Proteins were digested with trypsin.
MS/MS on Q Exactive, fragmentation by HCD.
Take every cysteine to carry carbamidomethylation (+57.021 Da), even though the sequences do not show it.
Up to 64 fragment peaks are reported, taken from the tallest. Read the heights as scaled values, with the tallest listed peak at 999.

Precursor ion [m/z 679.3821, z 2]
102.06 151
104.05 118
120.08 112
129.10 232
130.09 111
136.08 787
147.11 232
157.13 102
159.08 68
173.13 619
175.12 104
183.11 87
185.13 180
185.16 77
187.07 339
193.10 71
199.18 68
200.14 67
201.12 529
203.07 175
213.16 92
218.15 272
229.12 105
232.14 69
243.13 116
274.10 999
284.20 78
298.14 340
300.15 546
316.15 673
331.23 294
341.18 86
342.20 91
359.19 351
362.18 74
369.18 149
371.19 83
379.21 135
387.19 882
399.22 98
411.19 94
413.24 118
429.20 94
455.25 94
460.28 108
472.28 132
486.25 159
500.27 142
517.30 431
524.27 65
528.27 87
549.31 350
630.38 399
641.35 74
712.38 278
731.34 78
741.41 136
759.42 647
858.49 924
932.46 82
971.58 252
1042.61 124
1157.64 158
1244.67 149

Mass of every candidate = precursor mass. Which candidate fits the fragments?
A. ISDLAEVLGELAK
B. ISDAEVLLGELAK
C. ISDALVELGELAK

C - ISDALVELGELAK. Matched b and y ions by option: 13 for A, 13 for B and 16 for C.

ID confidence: 99%
Peak labels:
102.06: Imm-E
129.10: y1-H2O
130.09: y1-NH3
147.11: y1
157.13: int. AL-CO
159.08: int. DA-CO
173.13: a2
183.11: b2-H2O
185.13: int. AL
185.16: int. LV-CO
187.07: int. DA
200.14: y2-H2O
201.12: b2
203.07: int. SD
213.16: int. LV
218.15: y2
229.12: int. VE
243.13: int. EL
274.10: int. SDA
284.20: int. ALV
298.14: b3-H2O
300.15: int. DAL
316.15: b3
331.23: y3
342.20: int. LVE
359.19: a4
369.18: b4-H2O
371.19: int. GELA
387.19: b4
399.22: int. DALV
413.24: int. ALVE
429.20: int. ELGE
460.28: y4
472.28: a5
500.27: b5
517.30: y5
630.38: y6
741.41: y7-H2O
759.42: y7
858.49: y8
971.58: y9
1042.61: y10
1157.64: y11
1244.67: y12
Probable co-eluting peptide: MDKDQLIEEGYYGIFGR, charge 3, m/z 678.66; its peaks: y1 175.12, y2 232.14, y3 379.21, y5 549.31, y6 712.38, b6 731.34, y8 932.46